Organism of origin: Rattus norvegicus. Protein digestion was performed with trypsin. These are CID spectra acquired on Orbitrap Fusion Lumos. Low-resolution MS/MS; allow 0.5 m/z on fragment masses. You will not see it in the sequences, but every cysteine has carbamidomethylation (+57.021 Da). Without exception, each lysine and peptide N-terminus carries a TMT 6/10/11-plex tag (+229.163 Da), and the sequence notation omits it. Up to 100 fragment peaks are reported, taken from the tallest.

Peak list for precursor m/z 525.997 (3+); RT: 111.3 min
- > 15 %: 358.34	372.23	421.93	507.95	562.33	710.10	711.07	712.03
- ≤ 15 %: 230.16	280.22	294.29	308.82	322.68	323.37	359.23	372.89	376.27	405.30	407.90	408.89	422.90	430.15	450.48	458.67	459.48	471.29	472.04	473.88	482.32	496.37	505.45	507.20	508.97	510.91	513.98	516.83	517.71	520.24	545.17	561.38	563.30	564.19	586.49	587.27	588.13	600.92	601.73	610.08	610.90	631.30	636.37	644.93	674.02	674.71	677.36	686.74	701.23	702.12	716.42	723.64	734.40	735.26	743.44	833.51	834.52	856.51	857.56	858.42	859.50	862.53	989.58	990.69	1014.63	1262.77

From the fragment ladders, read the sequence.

The precursor ion (m/z 525.997, charge 3+) has a neutral mass of 1574.969 Da.

y series from the C-terminal end, starting value H2O + H+ (19.018):
y1 376.27: +357.25 = K(+229.16)
y2 562.33: +186.06 = W
y3 677.36: +115.03 = D
y4 734.40: +57.04 = G
y5 833.51: +99.11 = V
y? 989.58: +156.07 = a mass that would fit R, or G + V
The gap from the last y ion to the whole peptide (MH+) is 586.40, which corresponds to K(+229.16) with the terminal +229.16

b fragments, read from the N-terminus, starting with one proton (1.007):
b? 743.44: +742.43 = a mass that would fit K(+229.16) + R, after taking off the terminal +229.16
b? 1014.63: +271.19 = a mass that would fit D + R
Spacing between the final b ion and MH+ minus water: 543.34 = a mass that would fit K(+229.16) + W

Combined: K[156.07]VGDWK. These steps give only the mass of each gap.

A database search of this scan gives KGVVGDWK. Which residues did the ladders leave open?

The gap of 156.07 is GV, calculated 156.090.
Peptide mass: 1574.975 Da (calculated).

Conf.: 99%
Identified fragments: 507.95: b6++, 562.33: y2, 372.23: b3++, 358.34: y1-H2O, 421.93: b4++, 734.40: y4, 520.24: precursor-H2O+++, 833.51: y5, 563.30: y2 isotope, 450.48: b5++, 376.27: y1, 322.68: b2++, 735.26: y4 isotope, 834.52: y5 isotope, 677.36: y3, 1014.63: b6, 989.58: y7, 600.92: b7++, 294.29: b1++, 743.44: b3, 990.69: y7 isotope, 359.23: y1-H2O isotope